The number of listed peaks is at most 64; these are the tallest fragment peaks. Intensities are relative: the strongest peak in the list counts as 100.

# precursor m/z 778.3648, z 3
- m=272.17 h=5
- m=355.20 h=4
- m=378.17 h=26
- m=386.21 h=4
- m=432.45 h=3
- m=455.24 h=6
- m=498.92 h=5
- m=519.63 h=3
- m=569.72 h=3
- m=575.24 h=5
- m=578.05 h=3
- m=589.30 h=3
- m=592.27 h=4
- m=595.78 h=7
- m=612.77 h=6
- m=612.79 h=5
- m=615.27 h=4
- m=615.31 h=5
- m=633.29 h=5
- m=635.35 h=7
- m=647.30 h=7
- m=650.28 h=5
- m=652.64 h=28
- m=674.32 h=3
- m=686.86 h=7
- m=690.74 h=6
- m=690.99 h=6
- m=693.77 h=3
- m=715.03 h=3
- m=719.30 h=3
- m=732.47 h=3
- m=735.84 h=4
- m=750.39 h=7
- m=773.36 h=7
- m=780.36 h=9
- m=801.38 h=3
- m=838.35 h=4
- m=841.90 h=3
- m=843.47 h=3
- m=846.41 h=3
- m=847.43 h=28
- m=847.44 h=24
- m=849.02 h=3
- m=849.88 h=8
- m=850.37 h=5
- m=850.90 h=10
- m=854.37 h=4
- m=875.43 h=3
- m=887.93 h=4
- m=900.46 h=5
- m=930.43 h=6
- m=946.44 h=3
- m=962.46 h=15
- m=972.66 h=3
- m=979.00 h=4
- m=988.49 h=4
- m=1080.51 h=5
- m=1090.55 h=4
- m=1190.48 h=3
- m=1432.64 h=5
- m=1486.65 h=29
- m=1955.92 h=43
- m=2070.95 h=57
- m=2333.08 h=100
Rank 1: YVDPSAFGKDQYDPDSPLYR - probable, 90%
Monoisotopic mass: 2332.0648 Da | Neutral mass: 2332.073 Da | Order not fixed by the main ion series: Y1-V2, P4-A6, G8-D10, Q11-Y12, S16-R20
Fragment matches:
- m=272.17 h=5 "?"
- m=355.20 h=4 "?"
- m=378.17 h=26 "b3"
- m=386.21 h=4 "?"
- m=432.45 h=3 "?"
- m=455.24 h=6 "?"
- m=498.92 h=5 "?"
- m=519.63 h=3 "?"
- m=569.72 h=3 "?"
- m=575.24 h=5 "?"
- m=578.05 h=3 "?"
- m=589.30 h=3 "?"
- m=592.27 h=4 "?"
- m=595.78 h=7 "b11-H2O++"
- m=612.77 h=6 "?"
- m=612.79 h=5 "?"
- m=615.27 h=4 "b6-H2O"
- m=615.31 h=5 "?"
- m=633.29 h=5 "b6"
- m=635.35 h=7 "y5"
- m=647.30 h=7 "?"
- m=650.28 h=5 "?"
- m=652.64 h=28 "?"
- m=674.32 h=3 "?"
- m=686.86 h=7 "?"
- m=690.74 h=6 "?"
- m=690.99 h=6 "y18+++"
- m=693.77 h=3 "?"
- m=715.03 h=3 "?"
- m=719.30 h=3 "?"
- m=732.47 h=3 "?"
- m=735.84 h=4 "?"
- m=750.39 h=7 "y6"
- m=773.36 h=7 "?"
- m=780.36 h=9 "b7"
- m=801.38 h=3 "?"
- m=838.35 h=4 "?"
- m=841.90 h=3 "y14-H2O++"
- m=843.47 h=3 "?"
- m=846.41 h=3 "?"
- m=847.43 h=28 "y7"
- m=847.44 h=24 "?"
- m=849.02 h=3 "?"
- m=849.88 h=8 "b15++"
- m=850.37 h=5 "?"
- m=850.90 h=10 "y14++"
- m=854.37 h=4 "?"
- m=875.43 h=3 "?"
- m=887.93 h=4 "?"
- m=900.46 h=5 "?"
- m=930.43 h=6 "?"
- m=946.44 h=3 "?"
- m=962.46 h=15 "y8"
- m=972.66 h=3 "?"
- m=979.00 h=4 "?"
- m=988.49 h=4 "?"
- m=1080.51 h=5 "b10"
- m=1090.55 h=4 "?"
- m=1190.48 h=3 "?"
- m=1432.64 h=5 "?"
- m=1486.65 h=29 "b13"
- m=1955.92 h=43 "y17"
- m=2070.95 h=57 "y18"
- m=2333.08 h=100 "precursor"

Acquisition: Sample species: Nicotiana benthamiana. Sample details: material: leaf; treatment: TurboID-EYFP-p14 (bait); extract: streptavidin enrichment of biotinylated proteins; dose: 200 µM biotin; time: 40 h post-infiltration plus 6 h biotin; method: timsTOF Pro 2, DDA. Cleaved with trypsin.